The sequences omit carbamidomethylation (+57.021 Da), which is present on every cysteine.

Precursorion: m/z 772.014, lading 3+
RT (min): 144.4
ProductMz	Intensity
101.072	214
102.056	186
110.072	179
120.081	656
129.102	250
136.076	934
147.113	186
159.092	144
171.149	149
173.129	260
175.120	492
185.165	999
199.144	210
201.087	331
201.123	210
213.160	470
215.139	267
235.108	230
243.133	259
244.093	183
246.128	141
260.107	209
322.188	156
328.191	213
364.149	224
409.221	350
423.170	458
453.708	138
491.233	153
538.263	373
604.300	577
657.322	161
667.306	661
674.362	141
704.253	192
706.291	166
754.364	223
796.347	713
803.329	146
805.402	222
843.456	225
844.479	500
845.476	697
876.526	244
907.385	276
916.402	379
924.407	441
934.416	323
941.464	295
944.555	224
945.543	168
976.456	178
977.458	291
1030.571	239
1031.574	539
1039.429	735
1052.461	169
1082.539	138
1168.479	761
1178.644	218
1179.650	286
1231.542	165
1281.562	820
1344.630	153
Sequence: VIDFDENTVLEDQEEESFR (secure)
Modified residues: none
Chemical formula: C99H148N24O40
Calculated mass: 2313.0285 Da
Intensity explained: 52%
Protein: Reticulocalbin-2 (RCN2, A0A8V0ZZ91)
Residues whose order the peaks leave open: V1-I2, F4-T8
Ion assignments: 101.07 imm. Q; 102.06 imm. E; 120.08 imm. F; 173.13 TV-CO internal; 175.12 y1; 185.17 a2; 201.12 TV internal; 213.16 b2; 215.14 LE-CO internal; 235.11 SF internal; 243.13 LE internal; 244.09 EN internal; 322.19 y2; 328.19 b3; 364.15 ESF internal; 409.22 y3; 538.26 y4; 667.31 y5; 796.35 y6; 907.39 y7-NH3; 916.40 b8-H2O; 924.41 y7; 934.42 b8; 1039.43 y8; 1168.48 y9; 1281.56 y10

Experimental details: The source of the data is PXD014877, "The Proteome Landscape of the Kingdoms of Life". Sample details: organism: Gallus gallus; fraction: high-pH fraction 7. Protease: trypsin. Peptides were fragmented with HCD and the spectra were recorded on Q Exactive.